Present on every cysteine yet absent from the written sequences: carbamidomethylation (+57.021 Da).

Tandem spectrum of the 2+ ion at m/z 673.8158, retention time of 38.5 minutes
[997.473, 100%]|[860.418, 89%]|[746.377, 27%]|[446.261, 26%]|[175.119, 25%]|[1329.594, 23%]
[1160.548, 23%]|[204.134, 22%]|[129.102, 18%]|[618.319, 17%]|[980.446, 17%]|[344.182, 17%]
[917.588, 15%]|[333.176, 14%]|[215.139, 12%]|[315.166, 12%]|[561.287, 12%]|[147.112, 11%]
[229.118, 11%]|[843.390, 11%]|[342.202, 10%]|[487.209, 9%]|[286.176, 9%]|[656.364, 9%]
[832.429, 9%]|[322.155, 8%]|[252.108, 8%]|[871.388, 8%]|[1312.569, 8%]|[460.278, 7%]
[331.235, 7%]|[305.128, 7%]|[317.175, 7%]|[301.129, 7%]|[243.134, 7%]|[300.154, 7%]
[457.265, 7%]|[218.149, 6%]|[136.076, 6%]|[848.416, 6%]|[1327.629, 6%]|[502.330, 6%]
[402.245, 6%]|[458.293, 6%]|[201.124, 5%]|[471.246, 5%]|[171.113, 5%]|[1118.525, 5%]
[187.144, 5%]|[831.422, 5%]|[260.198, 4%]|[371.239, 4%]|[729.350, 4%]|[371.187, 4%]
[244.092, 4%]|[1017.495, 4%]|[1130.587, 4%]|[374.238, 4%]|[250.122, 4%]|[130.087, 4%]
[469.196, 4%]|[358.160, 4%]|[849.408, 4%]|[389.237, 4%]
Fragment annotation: {"136.076": "imm. Y", "175.119": "y1", "244.092": "internal-EN", "252.108": "internal-HN", "301.129": "internal-YH", "322.155": "a2", "402.245": "y3", "469.196": "b3-H2O", "487.209": "b3", "618.319": "y5", "729.350": "y6-NH3", "746.377": "y6", "843.390": "y7-NH3", "860.418": "y7", "980.446": "y8-NH3", "997.473": "y8", "1160.548": "y9"}
Interpretation: WYHNQSENLR, 99%
Calculated mass: 1345.6163 Da; Precursor mass error: +0.5 ppm; Intensity explained: 48%; Backbone bonds with an ion: 7 of 9; Stretches of unproven order: S6-E7, N8-L9

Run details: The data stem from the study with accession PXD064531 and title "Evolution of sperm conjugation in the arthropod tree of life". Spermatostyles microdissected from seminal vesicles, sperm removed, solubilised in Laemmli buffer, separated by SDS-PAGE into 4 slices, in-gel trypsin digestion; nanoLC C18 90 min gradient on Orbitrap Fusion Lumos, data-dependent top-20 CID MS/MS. Recorded for this sample: organism: Cuerna striata; material: spermatostyles (pooled from several males); extract: SDS-PAGE gel slice, in-gel tryptic digest; fraction: gel slice 3. Proteins were proteolysed with trypsin. What were the spectra measured on? Orbitrap Fusion Lumos.